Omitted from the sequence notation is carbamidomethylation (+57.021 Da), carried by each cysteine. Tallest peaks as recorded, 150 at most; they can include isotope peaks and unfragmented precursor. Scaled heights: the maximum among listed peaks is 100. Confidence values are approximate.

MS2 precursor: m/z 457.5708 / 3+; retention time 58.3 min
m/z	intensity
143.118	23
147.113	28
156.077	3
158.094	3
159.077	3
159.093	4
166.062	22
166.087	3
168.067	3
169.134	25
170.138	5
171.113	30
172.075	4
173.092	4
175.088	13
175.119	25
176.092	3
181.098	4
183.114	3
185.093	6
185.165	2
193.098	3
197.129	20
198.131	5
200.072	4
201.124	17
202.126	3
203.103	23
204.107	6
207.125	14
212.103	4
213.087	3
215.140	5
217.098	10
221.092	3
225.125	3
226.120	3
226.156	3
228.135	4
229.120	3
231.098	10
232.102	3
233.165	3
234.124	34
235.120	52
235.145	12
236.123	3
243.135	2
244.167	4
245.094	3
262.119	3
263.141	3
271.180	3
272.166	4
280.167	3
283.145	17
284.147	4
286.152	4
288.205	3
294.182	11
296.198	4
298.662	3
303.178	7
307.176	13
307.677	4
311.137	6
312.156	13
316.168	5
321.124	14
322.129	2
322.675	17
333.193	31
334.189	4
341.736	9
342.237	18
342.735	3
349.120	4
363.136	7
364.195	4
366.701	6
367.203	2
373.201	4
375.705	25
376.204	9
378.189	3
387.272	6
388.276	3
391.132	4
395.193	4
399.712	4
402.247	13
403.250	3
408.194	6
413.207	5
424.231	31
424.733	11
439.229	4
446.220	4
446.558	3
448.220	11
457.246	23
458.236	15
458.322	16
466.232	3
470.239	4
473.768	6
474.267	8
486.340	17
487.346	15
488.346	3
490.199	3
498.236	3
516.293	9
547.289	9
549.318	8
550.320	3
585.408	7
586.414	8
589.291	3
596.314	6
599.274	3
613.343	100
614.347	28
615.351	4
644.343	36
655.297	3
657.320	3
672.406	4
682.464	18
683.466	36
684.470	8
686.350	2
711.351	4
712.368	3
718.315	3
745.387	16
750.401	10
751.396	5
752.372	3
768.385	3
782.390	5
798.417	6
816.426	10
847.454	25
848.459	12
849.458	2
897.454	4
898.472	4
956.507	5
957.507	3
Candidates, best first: {"NFYVPHPNVQR": "99%"}
Mods: none; Molecular formula: C63H91N19O16; Calculated mass: 1369.6891 Da; Precursor error: +1.1 ppm; Share of listed intensity explained: 29%; Bond coverage: 9 of 10; Precursor neutral mass: 1369.691 Da; Order taken from the database: N1-F2
Peak labels: [(613.343, "y5"), (234.124, "a2"), (424.231, "y7 2+"), (614.347, "y5 iso1"), (375.705, "y6 2+"), (175.119, "y1"), (847.454, "y7"), (307.176, "y5 2+"), (402.247, "y3"), (848.459, "y7 iso1"), (424.733, "y7 2+ iso1"), (750.401, "y6"), (516.293, "y4"), (376.204, "y6 2+ iso1"), (303.178, "y2"), (473.768, "y8 2+"), (596.314, "y5-NH3"), (334.189, "int(VPH)"), (286.152, "y2-NH3"), (307.677, "y5 2+ iso1"), (439.229, "int(PNVQ)"), (615.351, "y5 iso2"), (262.119, "b2"), (403.250, "y3 iso1"), (245.094, "b2-NH3"), (298.662, "y5-NH3 2+"), (158.094, "y1-NH3"), (849.458, "y7 iso2")]
Looks chimeric with: VATPVDWK, charge 2, m/z 458.25; its peaks: y1 147.113, b2 171.113, y2 333.193, y3 448.220, y4 547.289, y5 644.343, y6 745.387, y7 816.426

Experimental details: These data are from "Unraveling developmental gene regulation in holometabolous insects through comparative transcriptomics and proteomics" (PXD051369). The sample analysed here came from Bombyx mori. The sample: material: whole animal; time: pupa, day 3 post-pupation; stage: pupa. Proteins were proteolysed with trypsin. Acquisition: HCD on Orbitrap Exploris 480.